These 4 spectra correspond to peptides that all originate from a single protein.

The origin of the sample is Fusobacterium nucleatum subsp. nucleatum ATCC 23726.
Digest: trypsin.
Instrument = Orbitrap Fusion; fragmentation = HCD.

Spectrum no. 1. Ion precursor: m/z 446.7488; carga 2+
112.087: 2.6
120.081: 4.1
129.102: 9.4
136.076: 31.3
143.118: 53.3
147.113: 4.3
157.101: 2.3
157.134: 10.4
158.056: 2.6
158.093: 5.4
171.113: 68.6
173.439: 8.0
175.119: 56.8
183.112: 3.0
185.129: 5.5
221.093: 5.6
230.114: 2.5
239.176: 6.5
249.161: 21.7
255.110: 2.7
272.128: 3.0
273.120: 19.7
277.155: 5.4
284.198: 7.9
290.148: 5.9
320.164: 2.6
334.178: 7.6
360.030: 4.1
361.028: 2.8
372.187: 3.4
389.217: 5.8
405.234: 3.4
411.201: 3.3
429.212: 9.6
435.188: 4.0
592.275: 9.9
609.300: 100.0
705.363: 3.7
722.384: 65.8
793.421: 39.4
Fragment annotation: 609.300 -> y5, 171.113 -> b2, 722.384 -> y6, 175.119 -> y1, 143.118 -> a2, 793.421 -> y7, 136.076 -> imm(Y), 249.161 -> int LY-28, 273.120 -> y2-17, 157.134 -> int AL-28, 592.275 -> y5-17, 429.212 -> y4-17, 284.198 -> b3, 334.178 -> int LYG, 290.148 -> y2, 389.217 -> y3, 221.093 -> int YG, 185.129 -> int AL, 277.155 -> int LY, 158.093 -> y1-17, 435.188 -> int YGVD, 705.363 -> y6-17, 372.187 -> y3-17, 112.087 -> imm(R-17)
First choice: VALYGVDR (near certain)

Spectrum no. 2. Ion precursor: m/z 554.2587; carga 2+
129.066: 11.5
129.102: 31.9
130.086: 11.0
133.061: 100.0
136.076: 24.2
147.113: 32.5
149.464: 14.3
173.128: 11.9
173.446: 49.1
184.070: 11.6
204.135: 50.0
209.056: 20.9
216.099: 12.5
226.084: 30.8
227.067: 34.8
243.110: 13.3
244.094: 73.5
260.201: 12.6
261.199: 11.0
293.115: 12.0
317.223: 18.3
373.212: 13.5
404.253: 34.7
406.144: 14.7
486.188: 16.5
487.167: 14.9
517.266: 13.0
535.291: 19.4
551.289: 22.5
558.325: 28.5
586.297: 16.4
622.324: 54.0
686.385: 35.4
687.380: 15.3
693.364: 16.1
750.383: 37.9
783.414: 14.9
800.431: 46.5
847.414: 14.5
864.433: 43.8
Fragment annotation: 244.094 -> b2, 622.324 -> y6, 204.135 -> y2, 800.431 -> y9-64, 864.433 -> y9, 750.383 -> y8, 686.385 -> y8-64, 227.067 -> b2-17, 404.253 -> y4, 147.113 -> y1, 129.102 -> y1-18, 226.084 -> b2-18, 558.325 -> y6-64, 551.289 -> y5, 317.223 -> y3, 486.188 -> b5, 693.364 -> y7, 847.414 -> y9-17, 243.110 -> int QN, 216.099 -> a2, 129.066 -> int GA, 130.086 -> y1-17
First choice: DQNGAAM[+15.9949]SLGK (near certain)

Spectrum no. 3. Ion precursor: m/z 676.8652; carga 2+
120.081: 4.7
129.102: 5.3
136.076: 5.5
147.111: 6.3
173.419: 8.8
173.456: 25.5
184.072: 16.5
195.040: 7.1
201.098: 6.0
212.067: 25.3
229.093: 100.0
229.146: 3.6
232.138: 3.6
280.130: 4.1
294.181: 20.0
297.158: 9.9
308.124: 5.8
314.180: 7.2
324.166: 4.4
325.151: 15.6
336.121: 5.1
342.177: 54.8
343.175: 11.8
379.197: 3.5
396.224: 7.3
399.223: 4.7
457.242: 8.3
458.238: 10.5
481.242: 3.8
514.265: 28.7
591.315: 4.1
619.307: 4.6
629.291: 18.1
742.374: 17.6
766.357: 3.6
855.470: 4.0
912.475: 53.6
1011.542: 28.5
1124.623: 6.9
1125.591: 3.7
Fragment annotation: 229.093 -> b2, 342.177 -> b3, 912.475 -> y8, 514.265 -> y4, 1011.542 -> y9, 212.067 -> b2-17, 294.181 -> y2, 629.291 -> y5, 742.374 -> y6, 325.151 -> b3-17, 457.242 -> y3, 314.180 -> a3, 1124.623 -> y10, 147.111 -> y1, 201.098 -> a2, 136.076 -> imm(Y), 129.102 -> y1-18, 120.081 -> imm(F), 399.223 -> int GLLD, 324.166 -> b3-18, 855.470 -> y7, 481.242 -> b5-17
First choice: NNLVGLLDGYFK (near certain)

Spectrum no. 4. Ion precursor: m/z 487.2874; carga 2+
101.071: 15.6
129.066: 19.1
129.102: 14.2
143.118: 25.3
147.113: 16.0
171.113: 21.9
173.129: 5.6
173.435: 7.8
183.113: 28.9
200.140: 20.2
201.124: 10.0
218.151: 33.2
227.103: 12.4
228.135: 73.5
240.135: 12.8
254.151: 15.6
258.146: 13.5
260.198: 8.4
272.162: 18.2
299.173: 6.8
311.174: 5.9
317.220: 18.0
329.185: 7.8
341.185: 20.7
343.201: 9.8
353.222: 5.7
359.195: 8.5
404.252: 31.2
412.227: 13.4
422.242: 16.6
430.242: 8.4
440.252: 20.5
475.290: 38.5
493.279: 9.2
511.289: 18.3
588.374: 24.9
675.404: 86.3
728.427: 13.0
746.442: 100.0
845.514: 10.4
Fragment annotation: 746.442 -> y8, 675.404 -> y7, 228.135 -> b3, 475.290 -> y5, 218.151 -> y2, 404.252 -> y4, 143.118 -> int AV-28, 588.374 -> y6, 171.113 -> int AV, 200.140 -> a3, 129.066 -> b2, 272.162 -> int ASL, 317.220 -> y3, 147.113 -> y1, 254.151 -> int ASL-18, 101.071 -> a2, 129.102 -> y1-18, 258.146 -> int VAS, 728.427 -> y8-18, 240.135 -> int VAS-18, 845.514 -> y9, 201.124 -> y2-17, 343.201 -> int ASLA, 359.195 -> int SLAS, 329.185 -> int AVAS, 299.173 -> b4
First choice: GAVASLASVAK (near certain)

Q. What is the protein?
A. Formate acetyltransferase (pflB, D5RDZ7).

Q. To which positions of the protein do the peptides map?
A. VALYGVDR (176-183), DQNGAAMSLGK (256-266), GAVASLASVAK (632-642), NNLVGLLDGYFK (672-683).

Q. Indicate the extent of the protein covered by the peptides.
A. covered=42; length=743 residues; coverage=6%